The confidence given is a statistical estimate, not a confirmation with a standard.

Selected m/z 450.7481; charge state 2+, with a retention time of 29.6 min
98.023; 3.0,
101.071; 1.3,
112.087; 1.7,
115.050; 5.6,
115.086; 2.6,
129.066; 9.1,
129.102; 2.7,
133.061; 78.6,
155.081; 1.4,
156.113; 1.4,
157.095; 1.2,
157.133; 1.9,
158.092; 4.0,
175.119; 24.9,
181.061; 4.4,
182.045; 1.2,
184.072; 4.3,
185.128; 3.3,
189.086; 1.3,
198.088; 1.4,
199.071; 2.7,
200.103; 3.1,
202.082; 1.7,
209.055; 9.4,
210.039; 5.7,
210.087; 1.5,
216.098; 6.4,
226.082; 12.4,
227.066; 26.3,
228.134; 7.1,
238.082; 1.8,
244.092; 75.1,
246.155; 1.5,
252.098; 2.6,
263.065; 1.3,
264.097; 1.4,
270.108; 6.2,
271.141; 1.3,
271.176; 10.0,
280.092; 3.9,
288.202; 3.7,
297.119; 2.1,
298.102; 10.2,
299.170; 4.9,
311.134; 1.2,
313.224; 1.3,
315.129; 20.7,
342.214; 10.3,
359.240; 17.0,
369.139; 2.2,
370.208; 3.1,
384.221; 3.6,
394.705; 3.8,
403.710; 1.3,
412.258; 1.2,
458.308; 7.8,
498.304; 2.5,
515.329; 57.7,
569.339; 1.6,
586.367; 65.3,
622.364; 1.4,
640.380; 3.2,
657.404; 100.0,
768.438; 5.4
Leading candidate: DQAAGVALR 99%
Chemical formula: C37H65N13O13; Theoretical neutral mass: 899.4825 Da; Precursor error: -0.9 ppm; Intensity explained: 76%; Bonds covered: 7 of 8; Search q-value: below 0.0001; Protein match: Alkyl hydroperoxide reductase C (ahpC, Q1LLZ7); Position in protein: 122-130; Species: Cupriavidus metallidurans
Marked peaks:
m/z 101.071: Q immonium
m/z 112.087: R-NH3 immonium
m/z 129.066: internal-AG
m/z 129.102: internal-GV-CO
m/z 157.095: internal-GV
m/z 157.133: internal-AL-CO
m/z 158.092: y1-NH3
m/z 175.119: y1
m/z 185.128: internal-AL
m/z 200.103: internal-QA
m/z 216.098: a2
m/z 226.082: b2-H2O
m/z 227.066: b2-NH3
m/z 228.134: internal-AGV
m/z 244.092: b2
m/z 271.141: internal-QAA
m/z 271.176: y2-NH3
m/z 288.202: y2
m/z 297.119: b3-H2O
m/z 298.102: b3-NH3
m/z 299.170: internal-AAGV
m/z 315.129: b3
m/z 342.214: y3-NH3
m/z 359.240: y3
m/z 369.139: b4-NH3
m/z 458.308: y4
m/z 498.304: y5-NH3
m/z 515.329: y5
m/z 569.339: y6-NH3
m/z 586.367: y6
m/z 640.380: y7-NH3
m/z 657.404: y7
m/z 768.438: y8-NH3

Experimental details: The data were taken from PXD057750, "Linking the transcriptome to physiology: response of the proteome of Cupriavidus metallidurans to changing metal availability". Source organism: Cupriavidus metallidurans CH34. Recorded for this sample: medium: Tris-buffered mineral salt medium with sodium gluconate. The sample was digested using trypsin. The mass spectrometer used was Orbitrap Exploris 480, with HCD as the fragmentation method.